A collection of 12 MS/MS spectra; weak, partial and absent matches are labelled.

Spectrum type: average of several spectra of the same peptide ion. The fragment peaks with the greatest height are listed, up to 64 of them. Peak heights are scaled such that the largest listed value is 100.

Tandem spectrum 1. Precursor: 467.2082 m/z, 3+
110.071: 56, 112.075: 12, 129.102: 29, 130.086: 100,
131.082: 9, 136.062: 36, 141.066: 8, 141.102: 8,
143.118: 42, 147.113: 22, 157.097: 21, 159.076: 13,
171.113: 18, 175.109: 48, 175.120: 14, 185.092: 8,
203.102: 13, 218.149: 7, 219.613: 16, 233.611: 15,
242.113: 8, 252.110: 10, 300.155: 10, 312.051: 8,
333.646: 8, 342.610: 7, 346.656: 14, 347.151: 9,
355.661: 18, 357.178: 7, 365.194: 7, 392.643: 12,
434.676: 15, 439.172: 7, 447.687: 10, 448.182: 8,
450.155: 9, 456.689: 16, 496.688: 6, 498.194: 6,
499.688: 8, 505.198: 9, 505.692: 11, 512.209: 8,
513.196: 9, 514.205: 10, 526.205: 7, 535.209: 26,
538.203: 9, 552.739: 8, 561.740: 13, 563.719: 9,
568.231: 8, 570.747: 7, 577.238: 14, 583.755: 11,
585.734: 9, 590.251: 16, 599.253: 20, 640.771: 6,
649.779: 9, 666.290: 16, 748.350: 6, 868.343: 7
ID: TTGLDSDQGPTAAK plus a potassium ion in place of a proton (+37.956 Da), site not determined 99%
Identified fragments:
m/z 129.102: y1-H2O
m/z 130.086: y1-NH3
m/z 147.113: y1
m/z 175.109: a2
m/z 185.092: b2-H2O
m/z 203.102: b2
m/z 218.149: y2
m/z 242.113: b3-H2O
m/z 447.687: y9-H2O²⁺
m/z 448.182: y9-NH3²⁺
m/z 456.689: y9²⁺
m/z 505.198: y10-H2O²⁺
m/z 505.692: y10-NH3²⁺
m/z 514.205: y10²⁺
m/z 561.740: y11-H2O²⁺
m/z 570.747: y11²⁺
m/z 590.251: y12-H2O²⁺
m/z 599.253: y12²⁺
m/z 640.771: y13-H2O²⁺
m/z 649.779: y13²⁺

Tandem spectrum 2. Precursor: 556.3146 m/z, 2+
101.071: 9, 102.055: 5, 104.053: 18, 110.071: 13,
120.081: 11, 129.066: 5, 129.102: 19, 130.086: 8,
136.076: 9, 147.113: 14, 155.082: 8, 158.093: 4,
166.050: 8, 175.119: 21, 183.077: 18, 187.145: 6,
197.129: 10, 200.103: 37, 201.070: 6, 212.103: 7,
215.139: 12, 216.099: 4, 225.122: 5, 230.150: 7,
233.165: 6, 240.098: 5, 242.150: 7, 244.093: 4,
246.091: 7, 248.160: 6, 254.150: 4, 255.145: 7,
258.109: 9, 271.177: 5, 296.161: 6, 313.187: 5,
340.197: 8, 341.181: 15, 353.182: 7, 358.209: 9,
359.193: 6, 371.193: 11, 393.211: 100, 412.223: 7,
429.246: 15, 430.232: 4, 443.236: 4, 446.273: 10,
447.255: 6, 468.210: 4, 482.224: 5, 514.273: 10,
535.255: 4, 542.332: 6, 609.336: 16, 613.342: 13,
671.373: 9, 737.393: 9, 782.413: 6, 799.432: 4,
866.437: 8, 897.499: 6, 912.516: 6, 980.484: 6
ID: LTGNIVAGNPR 99%
Identified fragments:
m/z 158.093: y1-NH3
m/z 175.119: y1
m/z 187.145: a2
m/z 197.129: b2-H2O
m/z 215.139: b2
m/z 254.150: b3-H2O
m/z 255.145: y2-NH3
m/z 412.223: y8-NH3²⁺
m/z 443.236: y4
m/z 514.273: y5
m/z 613.342: y6
m/z 897.499: y9

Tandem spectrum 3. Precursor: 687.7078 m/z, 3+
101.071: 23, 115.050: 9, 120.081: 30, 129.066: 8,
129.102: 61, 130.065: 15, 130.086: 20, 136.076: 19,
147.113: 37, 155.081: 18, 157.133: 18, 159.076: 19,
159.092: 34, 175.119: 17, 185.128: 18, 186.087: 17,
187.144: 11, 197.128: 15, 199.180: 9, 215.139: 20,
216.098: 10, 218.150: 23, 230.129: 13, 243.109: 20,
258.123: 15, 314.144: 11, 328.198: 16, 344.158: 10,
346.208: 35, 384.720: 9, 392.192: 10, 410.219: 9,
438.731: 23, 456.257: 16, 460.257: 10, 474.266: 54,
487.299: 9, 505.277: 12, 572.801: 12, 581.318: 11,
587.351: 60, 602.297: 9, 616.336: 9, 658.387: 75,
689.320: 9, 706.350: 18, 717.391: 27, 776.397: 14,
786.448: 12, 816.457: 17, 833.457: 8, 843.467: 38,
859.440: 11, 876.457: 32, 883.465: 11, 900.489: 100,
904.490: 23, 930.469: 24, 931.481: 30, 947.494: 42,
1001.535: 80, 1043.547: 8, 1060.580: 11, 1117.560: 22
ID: KGY[Carbamyl]INSLGALTGGQALQQAK 99%
Identified fragments:
m/z 101.071: imm Q
m/z 115.050: GG internal
m/z 129.066: GA internal
m/z 129.102: y1-H2O
m/z 130.086: y1-NH3
m/z 136.076: imm Y
m/z 147.113: y1
m/z 157.133: AL-CO internal
m/z 159.076: TG internal
m/z 185.128: AL internal
m/z 186.087: GQ internal
m/z 187.144: LT-CO internal
m/z 197.128: LT-H2O internal
m/z 215.139: LT internal
m/z 216.098: TGG internal
m/z 218.150: y2
m/z 243.109: GGQ internal
m/z 314.144: GGQA internal
m/z 328.198: y3-H2O
m/z 344.158: TGGQ internal
m/z 346.208: y3
m/z 392.192: b3
m/z 410.219: b7²⁺
m/z 438.731: b8²⁺
m/z 456.257: y4-H2O
m/z 474.266: y4
m/z 505.277: b4
m/z 572.801: b11-NH3²⁺
m/z 581.318: b11²⁺
m/z 587.351: y5
m/z 602.297: b5-NH3
m/z 658.387: y6
m/z 689.320: b6-NH3
m/z 706.350: b6
m/z 786.448: y7
m/z 843.467: y8
m/z 876.457: b8
m/z 883.465: y9-NH3
m/z 900.489: y9
m/z 930.469: b9-NH3
m/z 947.494: b9
m/z 1001.535: y10
m/z 1043.547: b10-NH3
m/z 1060.580: b10

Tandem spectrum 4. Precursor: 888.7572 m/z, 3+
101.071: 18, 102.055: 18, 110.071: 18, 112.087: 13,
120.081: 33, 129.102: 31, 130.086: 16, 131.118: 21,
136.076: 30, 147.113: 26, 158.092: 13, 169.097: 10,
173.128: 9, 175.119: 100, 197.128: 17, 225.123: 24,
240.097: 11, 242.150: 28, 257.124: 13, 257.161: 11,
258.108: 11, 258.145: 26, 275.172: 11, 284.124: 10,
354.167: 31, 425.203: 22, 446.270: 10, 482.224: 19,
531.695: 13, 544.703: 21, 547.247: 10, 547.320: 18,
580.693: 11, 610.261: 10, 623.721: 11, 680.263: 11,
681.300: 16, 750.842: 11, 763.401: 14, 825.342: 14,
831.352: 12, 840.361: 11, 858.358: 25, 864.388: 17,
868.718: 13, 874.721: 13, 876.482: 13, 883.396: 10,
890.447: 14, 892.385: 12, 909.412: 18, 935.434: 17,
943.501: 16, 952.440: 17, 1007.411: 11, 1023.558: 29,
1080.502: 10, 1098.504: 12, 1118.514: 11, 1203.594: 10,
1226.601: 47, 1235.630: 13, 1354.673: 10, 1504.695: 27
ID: IQQQQDIDNGMLPDF[Nitro]ISETASIR 90%
Identified fragments:
m/z 101.071: imm Q
m/z 102.055: imm E
m/z 112.087: imm R-NH3
m/z 120.081: imm F
m/z 158.092: y1-NH3
m/z 175.119: y1
m/z 225.123: b2-NH3
m/z 242.150: b2
m/z 446.270: y4
m/z 547.320: y5
m/z 763.401: y7
m/z 876.482: y8
m/z 952.440: b8-NH3

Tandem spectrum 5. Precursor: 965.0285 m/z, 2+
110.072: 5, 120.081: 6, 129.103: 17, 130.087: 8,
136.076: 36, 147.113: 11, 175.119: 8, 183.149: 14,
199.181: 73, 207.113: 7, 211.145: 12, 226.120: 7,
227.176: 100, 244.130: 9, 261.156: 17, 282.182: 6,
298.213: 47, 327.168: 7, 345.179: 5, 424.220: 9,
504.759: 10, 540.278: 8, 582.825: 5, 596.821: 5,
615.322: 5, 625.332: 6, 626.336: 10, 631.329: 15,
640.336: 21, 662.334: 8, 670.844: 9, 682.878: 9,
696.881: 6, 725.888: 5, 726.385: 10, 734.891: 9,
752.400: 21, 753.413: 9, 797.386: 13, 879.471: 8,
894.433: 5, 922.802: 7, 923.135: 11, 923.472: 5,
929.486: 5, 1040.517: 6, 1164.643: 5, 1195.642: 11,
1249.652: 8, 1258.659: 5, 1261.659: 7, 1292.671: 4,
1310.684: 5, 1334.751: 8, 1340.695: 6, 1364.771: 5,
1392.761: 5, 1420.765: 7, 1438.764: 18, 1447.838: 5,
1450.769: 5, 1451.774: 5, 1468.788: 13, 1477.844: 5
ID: LIAYPIAVEALSLIYNK and a potassium ion in place of a proton (+37.956 Da), position not fixed by the fragments 99%
Identified fragments:
m/z 129.103: y1-H2O
m/z 130.087: y1-NH3
m/z 136.076: imm Y
m/z 147.113: y1
m/z 183.149: PI-CO internal
m/z 199.181: a2
m/z 211.145: PI internal
m/z 227.176: b2
m/z 244.130: y2-NH3
m/z 261.156: y2
m/z 282.182: PIA internal
m/z 298.213: b3
m/z 424.220: y3
m/z 725.888: y13-H2O²⁺
m/z 726.385: y13-NH3²⁺
m/z 734.891: y13²⁺
m/z 1261.659: b12-H2O
m/z 1364.771: a13
m/z 1392.761: b13
m/z 1450.769: y13-H2O
m/z 1451.774: y13-H2O isotope
m/z 1468.788: y13

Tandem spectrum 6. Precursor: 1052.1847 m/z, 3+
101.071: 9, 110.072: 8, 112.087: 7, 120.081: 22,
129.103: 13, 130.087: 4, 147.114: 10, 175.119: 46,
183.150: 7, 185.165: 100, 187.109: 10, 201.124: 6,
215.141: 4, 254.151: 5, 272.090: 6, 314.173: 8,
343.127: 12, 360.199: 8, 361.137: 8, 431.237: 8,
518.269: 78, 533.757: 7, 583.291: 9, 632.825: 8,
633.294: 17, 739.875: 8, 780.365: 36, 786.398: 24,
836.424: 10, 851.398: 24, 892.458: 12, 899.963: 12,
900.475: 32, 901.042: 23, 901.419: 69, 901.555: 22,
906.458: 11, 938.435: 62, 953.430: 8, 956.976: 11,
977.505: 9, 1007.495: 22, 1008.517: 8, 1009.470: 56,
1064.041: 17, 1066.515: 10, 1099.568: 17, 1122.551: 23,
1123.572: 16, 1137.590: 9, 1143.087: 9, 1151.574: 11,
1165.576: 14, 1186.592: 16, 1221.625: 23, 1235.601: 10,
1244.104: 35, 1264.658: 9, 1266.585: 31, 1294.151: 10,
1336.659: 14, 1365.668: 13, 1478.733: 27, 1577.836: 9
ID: MNAM[Oxidation]IVDSSALTEQVVIDVLASAFDSAGQR 80% / M[Oxidation]NAMIVDSSALTEQVVIDVLASAFDSAGQR 10%
Identified fragments for the first candidate:
m/z 101.071: imm Q
m/z 112.087: imm R-NH3
m/z 120.081: imm F
m/z 175.119: y1
m/z 360.199: y3
m/z 361.137: DSSA internal
m/z 431.237: y4
m/z 518.269: y5
m/z 633.294: y6
m/z 780.365: y7
m/z 851.398: y8
m/z 901.419: b9-CH4SO
m/z 938.435: y9
m/z 1008.517: y29³⁺
m/z 1009.470: y10
m/z 1122.551: y11
m/z 1123.572: y11 isotope
m/z 1186.592: b12-CH4SO
m/z 1221.625: y12
m/z 1336.659: y13

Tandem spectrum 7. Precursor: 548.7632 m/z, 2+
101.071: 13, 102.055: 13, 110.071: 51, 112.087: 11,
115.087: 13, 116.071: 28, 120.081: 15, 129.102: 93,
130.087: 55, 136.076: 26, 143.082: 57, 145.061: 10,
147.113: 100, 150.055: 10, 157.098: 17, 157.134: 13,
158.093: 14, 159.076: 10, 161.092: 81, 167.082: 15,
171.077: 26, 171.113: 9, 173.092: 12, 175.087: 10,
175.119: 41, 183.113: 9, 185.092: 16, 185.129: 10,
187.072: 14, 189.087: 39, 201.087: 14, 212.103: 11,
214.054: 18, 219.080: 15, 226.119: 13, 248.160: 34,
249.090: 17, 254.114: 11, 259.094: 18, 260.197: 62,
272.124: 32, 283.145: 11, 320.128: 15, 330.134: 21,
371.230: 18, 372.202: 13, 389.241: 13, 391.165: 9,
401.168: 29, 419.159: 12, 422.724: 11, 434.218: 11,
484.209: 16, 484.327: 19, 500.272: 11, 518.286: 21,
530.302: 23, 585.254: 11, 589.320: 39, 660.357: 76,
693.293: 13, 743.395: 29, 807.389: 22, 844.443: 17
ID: TSTM[Oxidation]AAEEIK 99%
Identified fragments:
m/z 102.055: imm E
m/z 115.087: AA-CO internal
m/z 129.102: y1-H2O
m/z 130.087: y1-NH3
m/z 143.082: AA internal
m/z 147.113: y1
m/z 161.092: a2
m/z 171.077: b2-H2O
m/z 173.092: AE-CO internal
m/z 189.087: b2
m/z 201.087: AE internal
m/z 219.080: M[Oxidation]A internal
m/z 249.090: TM[Oxidation] internal
m/z 259.094: EE internal
m/z 260.197: y2
m/z 272.124: b3-H2O
m/z 320.128: TM[Oxidation]A internal
m/z 330.134: AEE internal
m/z 371.230: y3-H2O
m/z 389.241: y3
m/z 391.165: TM[Oxidation]AA internal
m/z 401.168: AAEE internal
m/z 419.159: b4-H2O
m/z 500.272: y4-H2O
m/z 518.286: y4
m/z 589.320: y5
m/z 660.357: y6
m/z 743.395: y7-CH4SO
m/z 807.389: y7
m/z 844.443: y8-CH4SO

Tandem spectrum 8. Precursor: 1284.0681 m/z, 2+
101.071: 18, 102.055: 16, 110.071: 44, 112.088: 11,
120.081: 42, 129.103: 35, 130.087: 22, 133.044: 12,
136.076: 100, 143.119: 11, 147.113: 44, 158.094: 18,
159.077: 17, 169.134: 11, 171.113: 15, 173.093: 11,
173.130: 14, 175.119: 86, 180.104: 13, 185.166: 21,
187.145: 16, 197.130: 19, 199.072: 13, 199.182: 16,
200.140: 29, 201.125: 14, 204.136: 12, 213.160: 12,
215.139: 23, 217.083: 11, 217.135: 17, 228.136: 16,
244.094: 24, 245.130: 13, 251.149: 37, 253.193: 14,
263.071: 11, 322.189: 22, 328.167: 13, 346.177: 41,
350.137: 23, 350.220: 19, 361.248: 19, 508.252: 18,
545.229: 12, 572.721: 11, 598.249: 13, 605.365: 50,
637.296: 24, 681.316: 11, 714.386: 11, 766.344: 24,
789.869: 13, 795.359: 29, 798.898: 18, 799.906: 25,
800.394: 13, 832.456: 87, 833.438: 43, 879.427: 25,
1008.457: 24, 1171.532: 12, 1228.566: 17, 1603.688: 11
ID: KLHVCGNNPTC[Carbamidomethyl]DGYEIEEGEFR 90%
Identified fragments:
m/z 102.055: imm E
m/z 110.071: imm H
m/z 112.088: imm R-NH3
m/z 120.081: imm F
m/z 133.044: imm C(cam)
m/z 136.076: imm Y
m/z 158.094: y1-NH3
m/z 175.119: y1
m/z 322.189: y2
m/z 350.137: GYE internal
m/z 350.220: LHV internal
m/z 508.252: y4
m/z 637.296: y5
m/z 766.344: y6
m/z 879.427: y7
m/z 1008.457: y8
m/z 1171.532: y9
m/z 1228.566: y10

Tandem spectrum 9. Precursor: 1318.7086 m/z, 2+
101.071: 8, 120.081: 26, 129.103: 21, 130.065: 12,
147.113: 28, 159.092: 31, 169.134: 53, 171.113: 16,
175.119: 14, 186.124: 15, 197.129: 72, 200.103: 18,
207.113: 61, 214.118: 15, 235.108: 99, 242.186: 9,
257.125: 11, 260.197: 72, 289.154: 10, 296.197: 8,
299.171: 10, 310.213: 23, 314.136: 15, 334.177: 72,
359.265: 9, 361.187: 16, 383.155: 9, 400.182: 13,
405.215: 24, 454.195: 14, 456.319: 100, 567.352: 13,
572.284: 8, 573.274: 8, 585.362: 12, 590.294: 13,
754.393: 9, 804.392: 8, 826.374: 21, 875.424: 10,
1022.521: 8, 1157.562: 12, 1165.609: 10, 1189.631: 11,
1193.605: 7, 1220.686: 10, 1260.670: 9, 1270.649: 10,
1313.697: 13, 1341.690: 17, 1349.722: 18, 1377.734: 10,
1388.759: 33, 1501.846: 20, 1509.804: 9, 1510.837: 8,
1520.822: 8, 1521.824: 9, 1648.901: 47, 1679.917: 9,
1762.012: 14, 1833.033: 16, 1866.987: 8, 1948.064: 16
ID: SFVAQGVDAIFIAPVVATGWEPVLK and a sodium ion in place of a proton (+21.982 Da), position not fixed by the fragments 99%
Identified fragments:
m/z 101.071: imm Q
m/z 120.081: imm F
m/z 129.103: y1-H2O
m/z 147.113: y1
m/z 159.092: imm W
m/z 169.134: PV-CO internal
m/z 171.113: VA internal
m/z 197.129: PV internal
m/z 200.103: AQ internal
m/z 207.113: a2
m/z 235.108: b2
m/z 242.186: y2-H2O
m/z 257.125: AQG internal
m/z 260.197: y2
m/z 296.197: PVV internal
m/z 299.171: VAQ internal
m/z 310.213: PVL internal
m/z 334.177: b3
m/z 359.265: y3
m/z 400.182: QGVD internal
m/z 405.215: b4
m/z 456.319: y4
m/z 572.284: b6-H2O
m/z 573.274: b6-NH3
m/z 590.294: b6
m/z 804.392: b8
m/z 875.424: b9
m/z 1022.521: y9
m/z 1220.686: y11
m/z 1388.759: y13
m/z 1501.846: y14
m/z 1648.901: y15
m/z 1762.012: y16
m/z 1833.033: y17
m/z 1948.064: y18

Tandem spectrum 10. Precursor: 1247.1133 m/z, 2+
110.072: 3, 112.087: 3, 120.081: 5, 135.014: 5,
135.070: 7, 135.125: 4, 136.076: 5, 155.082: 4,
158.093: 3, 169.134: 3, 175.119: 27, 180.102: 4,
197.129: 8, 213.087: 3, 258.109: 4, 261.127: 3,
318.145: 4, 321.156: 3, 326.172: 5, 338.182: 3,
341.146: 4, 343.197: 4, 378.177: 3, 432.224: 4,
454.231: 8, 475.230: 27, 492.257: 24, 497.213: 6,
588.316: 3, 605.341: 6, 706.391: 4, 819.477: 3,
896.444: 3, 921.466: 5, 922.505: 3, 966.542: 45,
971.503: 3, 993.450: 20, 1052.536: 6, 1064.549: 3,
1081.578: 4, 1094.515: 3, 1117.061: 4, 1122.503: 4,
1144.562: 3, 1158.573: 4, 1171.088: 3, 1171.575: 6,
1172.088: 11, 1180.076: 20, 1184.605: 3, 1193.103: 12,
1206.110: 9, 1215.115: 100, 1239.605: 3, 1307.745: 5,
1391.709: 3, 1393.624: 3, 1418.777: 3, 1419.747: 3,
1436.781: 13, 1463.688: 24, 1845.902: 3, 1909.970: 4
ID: LM[Oxidation]EQITTSDELIDFLTLPGYR plus a sodium ion in place of a proton (+21.982 Da), site not determined 99%
Identified fragments:
m/z 112.087: imm R-NH3
m/z 120.081: imm F
m/z 136.076: imm Y
m/z 158.093: y1-NH3
m/z 175.119: y1
m/z 197.129: b2-CH4SO
m/z 261.127: b2
m/z 318.145: PGY internal
m/z 321.156: y2-NH3
m/z 326.172: b3-CH4SO
m/z 338.182: y2
m/z 343.197: QIT internal
m/z 378.177: y3-NH3
m/z 454.231: b4-CH4SO
m/z 475.230: y4-NH3
m/z 492.257: y4
m/z 588.316: y5-NH3
m/z 605.341: y5
m/z 706.391: y6
m/z 819.477: y7
m/z 966.542: y8
m/z 993.450: b9-CH4SO
m/z 1052.536: y18²⁺
m/z 1064.549: y9-NH3
m/z 1081.578: y9
m/z 1117.061: y19²⁺
m/z 1122.503: b10-CH4SO
m/z 1215.115: prec-CH4SO²⁺
m/z 1307.745: y11
m/z 1418.777: y12-H2O
m/z 1419.747: y12-NH3
m/z 1436.781: y12
m/z 1463.688: b13-CH4SO
m/z 1845.902: y16-NH3

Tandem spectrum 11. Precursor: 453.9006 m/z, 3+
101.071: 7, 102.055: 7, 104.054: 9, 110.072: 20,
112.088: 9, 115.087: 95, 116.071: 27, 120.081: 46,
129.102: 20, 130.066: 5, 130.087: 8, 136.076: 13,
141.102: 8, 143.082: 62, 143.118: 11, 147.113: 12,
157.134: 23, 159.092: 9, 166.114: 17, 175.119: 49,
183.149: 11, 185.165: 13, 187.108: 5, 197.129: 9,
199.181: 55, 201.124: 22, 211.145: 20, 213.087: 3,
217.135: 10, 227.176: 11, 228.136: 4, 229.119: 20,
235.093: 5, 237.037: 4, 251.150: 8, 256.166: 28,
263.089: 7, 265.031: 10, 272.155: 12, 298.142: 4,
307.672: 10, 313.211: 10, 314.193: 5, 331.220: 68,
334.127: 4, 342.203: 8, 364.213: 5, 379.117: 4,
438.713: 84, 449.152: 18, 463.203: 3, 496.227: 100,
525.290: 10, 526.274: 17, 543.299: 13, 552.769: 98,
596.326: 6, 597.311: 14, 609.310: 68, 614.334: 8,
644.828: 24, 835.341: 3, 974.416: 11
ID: AALIDC[Methylthio]LAPDRR 99%
Identified fragments:
m/z 112.088: imm R-NH3
m/z 115.087: a2
m/z 143.082: b2
m/z 166.114: y2²⁺
m/z 175.119: y1
m/z 199.181: LI-CO internal
m/z 201.124: ID-CO internal
m/z 213.087: PD internal
m/z 227.176: LI internal
m/z 229.119: ID internal
m/z 235.093: C[Methylthio]L-CO internal
m/z 237.037: DC[Methylthio]-CO internal
m/z 256.166: b3
m/z 263.089: C[Methylthio]L internal
m/z 265.031: DC[Methylthio] internal
m/z 272.155: y4²⁺
m/z 307.672: y5²⁺
m/z 313.211: y2-H2O
m/z 314.193: y2-NH3
m/z 331.220: y2
m/z 334.127: C[Methylthio]LA internal
m/z 342.203: LID internal
m/z 364.213: y6²⁺
m/z 438.713: y7²⁺
m/z 449.152: DC[Methylthio]LA internal
m/z 496.227: y8²⁺
m/z 525.290: y4-H2O
m/z 526.274: y4-NH3
m/z 543.299: y4
m/z 552.769: y9²⁺
m/z 596.326: y5-H2O
m/z 597.311: y5-NH3
m/z 609.310: y10²⁺
m/z 614.334: y5
m/z 644.828: y11²⁺
m/z 974.416: y8-NH3

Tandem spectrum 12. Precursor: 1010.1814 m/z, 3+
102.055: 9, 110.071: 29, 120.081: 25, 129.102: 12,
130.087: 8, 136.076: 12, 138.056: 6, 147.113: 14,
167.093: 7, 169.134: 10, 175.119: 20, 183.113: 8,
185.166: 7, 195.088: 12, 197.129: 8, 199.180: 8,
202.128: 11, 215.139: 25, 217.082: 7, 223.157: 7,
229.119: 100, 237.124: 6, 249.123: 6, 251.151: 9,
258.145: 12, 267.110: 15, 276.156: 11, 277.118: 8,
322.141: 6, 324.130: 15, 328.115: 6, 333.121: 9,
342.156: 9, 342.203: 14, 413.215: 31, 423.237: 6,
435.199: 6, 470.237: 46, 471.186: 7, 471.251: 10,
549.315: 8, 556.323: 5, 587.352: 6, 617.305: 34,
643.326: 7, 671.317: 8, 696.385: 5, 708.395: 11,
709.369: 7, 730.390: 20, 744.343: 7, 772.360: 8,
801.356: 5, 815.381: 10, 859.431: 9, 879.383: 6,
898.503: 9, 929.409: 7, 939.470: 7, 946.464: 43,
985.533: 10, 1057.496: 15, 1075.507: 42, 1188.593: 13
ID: SEKPLVTLNC[Carbamidomethyl]AALNESLLESELFGHEK 90%
Identified fragments:
m/z 102.055: imm E
m/z 110.071: imm H
m/z 120.081: imm F
m/z 129.102: y1-H2O
m/z 130.087: y1-NH3
m/z 147.113: y1
m/z 167.093: GH-CO internal
m/z 195.088: GH internal
m/z 197.129: TL-H2O internal
m/z 215.139: TL internal
m/z 217.082: b2
m/z 258.145: y2-H2O
m/z 267.110: HE internal
m/z 276.156: y2
m/z 324.130: GHE internal
m/z 342.156: FGH internal
m/z 413.215: y3
m/z 470.237: y4
m/z 617.305: y5
m/z 730.390: y6
m/z 859.431: y7
m/z 946.464: y8
m/z 1057.496: y9-H2O
m/z 1075.507: y9
m/z 1188.593: y10

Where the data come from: Sample: Escherichia coli. Fragmentation | HCD.